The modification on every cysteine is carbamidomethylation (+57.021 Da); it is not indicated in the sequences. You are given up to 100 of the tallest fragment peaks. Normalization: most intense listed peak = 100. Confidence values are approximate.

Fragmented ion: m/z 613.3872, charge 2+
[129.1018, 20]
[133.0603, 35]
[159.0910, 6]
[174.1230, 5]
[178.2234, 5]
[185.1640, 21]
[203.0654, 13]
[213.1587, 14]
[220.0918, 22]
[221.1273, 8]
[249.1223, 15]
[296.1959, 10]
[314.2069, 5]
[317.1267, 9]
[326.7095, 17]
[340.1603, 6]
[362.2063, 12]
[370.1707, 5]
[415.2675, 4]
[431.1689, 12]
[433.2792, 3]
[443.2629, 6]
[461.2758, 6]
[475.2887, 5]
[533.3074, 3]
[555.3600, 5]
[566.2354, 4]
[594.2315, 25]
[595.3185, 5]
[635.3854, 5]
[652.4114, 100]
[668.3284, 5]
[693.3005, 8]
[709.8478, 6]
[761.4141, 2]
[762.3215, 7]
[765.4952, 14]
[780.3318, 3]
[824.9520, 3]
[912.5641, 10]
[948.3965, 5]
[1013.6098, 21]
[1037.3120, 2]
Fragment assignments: 652.4114 [y6] | 185.1640 [a2] | 1013.6098 [y9] | 326.7095 [y6^2] | 249.1223 [internal TF] | 213.1587 [b2] | 765.4952 [y7] | 362.2063 [internal TFL] | 296.1959 [b3-18] | 912.5641 [y8] | 221.1273 [internal TF-28] | 461.2758 [b4] | 443.2629 [b4-18] | 314.2069 [b3] | 555.3600 [y5] | 635.3854 [y6-17] | 433.2792 [a4]
Sequences that fit:
1) LVTFLPPVLAR (secure)
Calculated mass: 1224.7594 Da
Precursor mass error: +0.3 ppm
Explained intensity: 55%
Cleavages seen: 5 of 10
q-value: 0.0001
Protein: Glycosyl transferase (gtf1, A0QPG4)
Precursor neutral mass: 1224.760 Da
Stretches of unproven order: L1-V2, P7-R11

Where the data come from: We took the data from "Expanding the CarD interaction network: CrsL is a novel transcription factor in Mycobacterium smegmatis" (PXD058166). The sample is from Mycolicibacterium smegmatis. Experimental condition: material: cells; genotype: ApeB-FLAG; treatment: anhydrotetracycline induction; dose: 10 ng/mL anhydrotetracycline; time: stationary phase (24 h); medium: Middlebrook 7H9 with 0.2% glycerol and 0.05% Tween 80; extract: anti-FLAG immunoprecipitation eluate. The digesting enzyme was trypsin. Data were collected with HCD fragmentation on Orbitrap Fusion Lumos.